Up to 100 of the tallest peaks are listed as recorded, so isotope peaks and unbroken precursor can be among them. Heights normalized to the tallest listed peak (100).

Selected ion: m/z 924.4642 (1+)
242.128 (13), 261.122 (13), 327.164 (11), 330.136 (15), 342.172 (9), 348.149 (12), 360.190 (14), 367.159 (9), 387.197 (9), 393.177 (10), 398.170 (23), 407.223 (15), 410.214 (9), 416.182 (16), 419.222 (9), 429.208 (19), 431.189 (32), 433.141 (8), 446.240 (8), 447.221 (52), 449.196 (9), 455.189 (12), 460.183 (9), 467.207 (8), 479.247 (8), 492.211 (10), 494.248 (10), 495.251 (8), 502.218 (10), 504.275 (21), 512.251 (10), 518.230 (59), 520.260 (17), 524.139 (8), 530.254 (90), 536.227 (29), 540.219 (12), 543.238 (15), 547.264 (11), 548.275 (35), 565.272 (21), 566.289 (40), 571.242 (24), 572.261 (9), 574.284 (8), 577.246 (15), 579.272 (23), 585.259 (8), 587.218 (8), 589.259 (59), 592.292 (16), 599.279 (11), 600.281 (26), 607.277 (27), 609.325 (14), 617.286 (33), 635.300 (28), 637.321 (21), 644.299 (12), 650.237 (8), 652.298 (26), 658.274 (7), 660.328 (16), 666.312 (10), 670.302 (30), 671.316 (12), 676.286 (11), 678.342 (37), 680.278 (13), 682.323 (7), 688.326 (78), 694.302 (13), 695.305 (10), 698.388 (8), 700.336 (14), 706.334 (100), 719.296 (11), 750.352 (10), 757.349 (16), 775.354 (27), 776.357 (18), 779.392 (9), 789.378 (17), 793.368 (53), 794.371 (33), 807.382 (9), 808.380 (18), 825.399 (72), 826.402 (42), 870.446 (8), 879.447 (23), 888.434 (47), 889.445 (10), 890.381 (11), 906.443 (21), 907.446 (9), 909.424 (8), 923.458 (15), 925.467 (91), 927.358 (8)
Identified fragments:
  565.272 y(6)
  825.399 y(8) +PY
  360.190 b(3) +VPY
  447.221 b(4) +S
  548.275 b(5) +T
  635.300 b(6) +S
  706.334 b(7) +A
  793.368 b(8) +S
  547.264 y(6)-H2O
  807.382 y(8)-H2O
  429.208 b(4)-H2O
  530.254 b(5)-H2O
  617.286 b(6)-H2O
  688.326 b(7)-H2O
  775.354 b(8)-H2O
  419.222 a(4)
  678.342 a(7)
  906.443 prec-H2O
  348.149 internal PYS
  449.196 internal PYST
  536.227 internal PYSTS
  607.277 internal PYSTSA
  776.357 b(8)-H2O iso1
  794.371 b(8) iso1
  826.402 y(8) iso1
  907.446 prec-H2O iso1
Proposed peptide: VPYSTSASL
Conf.: 0.99
Other possibilities: none close
Calculated monoisotopic mass: 923.4600 Da; Protein: Branched-chain-amino-acid aminotransferase, cytosolic (BCAT1, P54687); Measured neutral mass: 923.457 Da; Order not shown by the fragments: P2-Y3

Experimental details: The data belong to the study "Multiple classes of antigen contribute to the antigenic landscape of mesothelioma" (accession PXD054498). Sample organism: Homo sapiens. The sample: material: pleural effusion cells; clinical group: epithelioid malignant pleural mesothelioma; extract: HLA class I peptides (W6/32 immunoprecipitation). Which protease was used? None; the peptides were measured undigested. Run on Bruker Daltonics timsTOF series.